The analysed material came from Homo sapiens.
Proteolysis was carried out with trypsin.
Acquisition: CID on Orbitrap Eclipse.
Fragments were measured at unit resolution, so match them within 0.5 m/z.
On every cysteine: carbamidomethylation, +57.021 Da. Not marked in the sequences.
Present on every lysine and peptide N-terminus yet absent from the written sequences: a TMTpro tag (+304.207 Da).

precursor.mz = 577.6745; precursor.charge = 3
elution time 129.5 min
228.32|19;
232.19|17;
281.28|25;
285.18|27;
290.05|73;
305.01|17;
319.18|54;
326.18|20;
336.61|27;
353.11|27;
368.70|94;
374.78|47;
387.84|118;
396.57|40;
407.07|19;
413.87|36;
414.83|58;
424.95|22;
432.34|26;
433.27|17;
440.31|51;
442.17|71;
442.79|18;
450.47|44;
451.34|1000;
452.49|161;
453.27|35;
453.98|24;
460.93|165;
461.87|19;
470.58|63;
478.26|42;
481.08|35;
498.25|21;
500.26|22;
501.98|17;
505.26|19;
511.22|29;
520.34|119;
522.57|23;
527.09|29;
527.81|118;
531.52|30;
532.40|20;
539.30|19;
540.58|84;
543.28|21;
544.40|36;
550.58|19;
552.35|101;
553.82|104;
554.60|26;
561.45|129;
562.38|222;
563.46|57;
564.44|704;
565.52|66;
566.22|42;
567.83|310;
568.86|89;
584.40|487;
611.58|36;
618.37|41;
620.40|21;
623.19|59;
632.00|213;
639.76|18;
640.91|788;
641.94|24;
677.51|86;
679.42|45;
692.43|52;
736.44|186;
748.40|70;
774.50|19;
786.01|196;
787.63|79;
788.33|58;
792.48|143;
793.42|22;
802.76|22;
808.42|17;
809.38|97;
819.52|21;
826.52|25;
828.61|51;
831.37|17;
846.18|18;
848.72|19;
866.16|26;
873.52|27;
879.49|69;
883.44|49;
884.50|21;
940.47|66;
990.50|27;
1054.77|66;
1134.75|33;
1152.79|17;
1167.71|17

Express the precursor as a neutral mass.
The calculation (m/z − 1.00728) × 3 returns 1730.002 Da.

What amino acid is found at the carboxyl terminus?
Residue: lysine (K).

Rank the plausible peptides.
M(+15.99)GNIFGNLLK
Estimated confidence: confident

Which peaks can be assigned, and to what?
- b4(2+), 368.70
- y5(2+), 424.95
- y1, 451.34
- y1 13C, 452.49
- b7(2+), 527.81
- y2, 564.44
- y2 13C, 565.52
- b8(2+), 584.40
- b9-18(2+) or y9-17(2+), 632.00
- y3, 677.51
- b4, 736.44
- b5, 883.44
- b5 13C, 884.50
- b6, 940.47